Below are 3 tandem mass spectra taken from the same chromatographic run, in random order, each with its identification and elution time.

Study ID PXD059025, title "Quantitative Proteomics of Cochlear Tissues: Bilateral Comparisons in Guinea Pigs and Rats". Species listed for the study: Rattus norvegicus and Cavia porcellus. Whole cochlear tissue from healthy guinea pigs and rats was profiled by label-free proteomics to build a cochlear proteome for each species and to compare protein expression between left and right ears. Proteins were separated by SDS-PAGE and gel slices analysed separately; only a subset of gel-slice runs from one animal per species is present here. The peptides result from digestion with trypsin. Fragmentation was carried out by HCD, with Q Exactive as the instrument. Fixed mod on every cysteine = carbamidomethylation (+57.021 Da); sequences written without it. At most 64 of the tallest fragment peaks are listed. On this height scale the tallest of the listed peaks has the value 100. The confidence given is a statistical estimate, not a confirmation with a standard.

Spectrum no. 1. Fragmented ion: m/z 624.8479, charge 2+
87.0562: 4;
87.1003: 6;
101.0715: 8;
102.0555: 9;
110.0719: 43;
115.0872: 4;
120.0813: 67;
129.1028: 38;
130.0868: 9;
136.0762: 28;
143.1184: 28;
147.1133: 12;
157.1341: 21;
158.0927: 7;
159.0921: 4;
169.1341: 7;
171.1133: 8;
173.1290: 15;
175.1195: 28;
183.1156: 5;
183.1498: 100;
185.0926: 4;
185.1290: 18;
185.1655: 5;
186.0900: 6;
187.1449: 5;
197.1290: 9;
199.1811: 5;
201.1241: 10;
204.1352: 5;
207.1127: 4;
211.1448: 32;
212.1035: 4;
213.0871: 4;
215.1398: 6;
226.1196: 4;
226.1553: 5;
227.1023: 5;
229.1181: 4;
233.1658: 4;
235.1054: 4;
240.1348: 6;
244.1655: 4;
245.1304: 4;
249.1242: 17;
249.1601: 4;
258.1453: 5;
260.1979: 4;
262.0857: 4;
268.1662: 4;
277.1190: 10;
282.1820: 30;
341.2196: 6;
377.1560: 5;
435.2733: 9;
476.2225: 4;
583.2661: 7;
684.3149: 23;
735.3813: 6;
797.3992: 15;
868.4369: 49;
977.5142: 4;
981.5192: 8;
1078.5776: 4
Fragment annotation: 120.0813 = imm F, 143.1184 = a2, 158.0927 = y1-NH3, 171.1133 = b2, 175.1195 = y1, 268.1662 = b3, 282.1820 = internal-PIA, 583.2661 = y4, 684.3149 = y5, 797.3992 = y6, 868.4369 = y7, 981.5192 = y8, 1078.5776 = y9
Sequence: AVPIAITCFTR (confidence 99%)
Retention time: 33.4 min

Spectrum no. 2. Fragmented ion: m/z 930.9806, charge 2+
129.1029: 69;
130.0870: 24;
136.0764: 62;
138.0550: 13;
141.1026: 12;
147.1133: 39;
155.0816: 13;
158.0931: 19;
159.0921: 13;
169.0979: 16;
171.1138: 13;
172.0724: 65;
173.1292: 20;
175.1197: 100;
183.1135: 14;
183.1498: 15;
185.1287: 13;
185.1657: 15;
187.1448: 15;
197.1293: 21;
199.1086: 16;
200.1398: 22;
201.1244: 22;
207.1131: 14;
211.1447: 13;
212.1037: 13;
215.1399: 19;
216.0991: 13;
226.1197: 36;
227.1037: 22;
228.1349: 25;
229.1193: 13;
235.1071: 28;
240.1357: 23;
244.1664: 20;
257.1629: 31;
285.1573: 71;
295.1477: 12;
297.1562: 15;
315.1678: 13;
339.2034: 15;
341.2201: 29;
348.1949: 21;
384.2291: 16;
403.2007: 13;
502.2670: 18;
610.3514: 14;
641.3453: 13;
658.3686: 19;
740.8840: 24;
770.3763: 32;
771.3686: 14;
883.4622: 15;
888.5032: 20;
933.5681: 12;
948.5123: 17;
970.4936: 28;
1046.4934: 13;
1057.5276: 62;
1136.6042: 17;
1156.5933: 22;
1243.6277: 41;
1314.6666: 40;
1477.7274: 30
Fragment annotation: 136.0764 = imm Y, 158.0931 = y1-NH3, 171.1138 = internal-AV, 172.0724 = b2, 173.1292 = internal-SI-CO, 175.1197 = y1, 183.1135 = internal-SI-H2O, 200.1398 = internal-NI-CO, 201.1244 = internal-SI, 207.1131 = internal-YA-CO, 228.1349 = internal-NI, 235.1071 = internal-YA, 257.1629 = a3, 285.1573 = b3, 384.2291 = b4, 610.3514 = y6, 770.3763 = y7, 883.4622 = y8, 970.4936 = y9, 1057.5276 = y10, 1156.5933 = y11, 1243.6277 = y12, 1314.6666 = y13, 1477.7274 = y14
Sequence: GNIVYASVSSICGAAVHR (confidence 99%)
Retention time: 32.0 min

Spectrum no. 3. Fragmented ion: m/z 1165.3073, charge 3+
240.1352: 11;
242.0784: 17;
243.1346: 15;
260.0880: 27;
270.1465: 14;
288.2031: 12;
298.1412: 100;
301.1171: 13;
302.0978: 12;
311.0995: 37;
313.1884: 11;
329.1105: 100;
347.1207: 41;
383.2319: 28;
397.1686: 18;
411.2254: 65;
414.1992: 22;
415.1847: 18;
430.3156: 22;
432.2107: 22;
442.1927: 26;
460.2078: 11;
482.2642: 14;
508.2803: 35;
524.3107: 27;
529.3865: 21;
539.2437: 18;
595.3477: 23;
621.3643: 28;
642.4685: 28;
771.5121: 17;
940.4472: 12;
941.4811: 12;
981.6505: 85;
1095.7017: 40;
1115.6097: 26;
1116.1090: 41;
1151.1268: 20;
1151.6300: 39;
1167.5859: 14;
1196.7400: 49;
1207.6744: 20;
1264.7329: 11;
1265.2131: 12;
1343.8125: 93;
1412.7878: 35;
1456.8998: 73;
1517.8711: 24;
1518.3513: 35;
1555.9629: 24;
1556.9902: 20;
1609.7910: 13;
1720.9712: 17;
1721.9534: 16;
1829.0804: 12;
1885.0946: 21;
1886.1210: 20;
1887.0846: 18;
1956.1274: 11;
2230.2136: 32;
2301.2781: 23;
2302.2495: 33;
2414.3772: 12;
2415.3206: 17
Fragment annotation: 242.0784 = b3-H2O, 243.1346 = internal-EI, 260.0880 = b3, 288.2031 = y2, 298.1412 = internal-PAE, 329.1105 = b4-H2O, 347.1207 = b4, 411.2254 = internal-LPAE, 430.3156 = y3, 432.2107 = a5, 442.1927 = b5-H2O, 460.2078 = b5, 508.2803 = internal-PLPAE, 524.3107 = internal-PAEIL, 529.3865 = y4, 539.2437 = b6-H2O, 595.3477 = internal-PAEILA, 621.3643 = internal-PLPAEI, 642.4685 = y5, 771.5121 = y6, 981.6505 = y8, 1095.7017 = y9, 1115.6097 = y21^2, 1116.1090 = y21^2 M+1, 1151.1268 = y22^2, 1151.6300 = y22^2 M+1, 1196.7400 = y10, 1207.6744 = y23^2, 1343.8125 = y11, 1412.7878 = y27^2, 1456.8998 = y12, 1517.8711 = y29^2, 1555.9629 = y13, 1609.7910 = b17, 1885.0946 = y17, 1956.1274 = y18, 2230.2136 = y21, 2301.2781 = y22
Sequence: SDGSIPLPAEILAGGCAGGSQVIFTNPLEIVK[Methyl]IR (confidence 90%)
Retention time: 51.0 min